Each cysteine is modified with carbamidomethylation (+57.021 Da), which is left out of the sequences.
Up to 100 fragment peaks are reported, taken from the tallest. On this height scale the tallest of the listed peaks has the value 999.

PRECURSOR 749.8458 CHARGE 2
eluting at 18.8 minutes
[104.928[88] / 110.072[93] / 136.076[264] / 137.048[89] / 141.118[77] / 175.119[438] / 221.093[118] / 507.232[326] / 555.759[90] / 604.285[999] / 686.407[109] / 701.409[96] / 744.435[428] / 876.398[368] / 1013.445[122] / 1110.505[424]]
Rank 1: YGAPPHGGCAAGIDR [0.90]
Mods: only the fixed ones
Bond coverage: 6 of 14
Protein match: Aspartate--tRNA(Asp/Asn) ligase (aspS, A1B431)
Organism: Paracoccus denitrificans
Neutral mass: 1497.677 Da
Residues whose order the peaks leave open: Y1-G2, G7-D14
Peak identities: 175.119 -> y1 | 876.398 -> y9 | 507.232 -> y10 2+ | 1110.505 -> y11 | 555.759 -> y11 2+ | 604.285 -> y12 2+ | 221.093 -> b2 | 110.072 -> imm. H | 136.076 -> imm. Y

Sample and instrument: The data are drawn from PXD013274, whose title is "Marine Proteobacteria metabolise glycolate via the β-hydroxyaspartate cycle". Organism(s): Paracoccus denitrificans PD1222. The sample: strain: PD1222; material: cells; time: mid-exponential phase; extract: SDS lysate, tryptic peptides (SP3). Proteins were digested with trypsin. Mass spectrometer used: Q Exactive.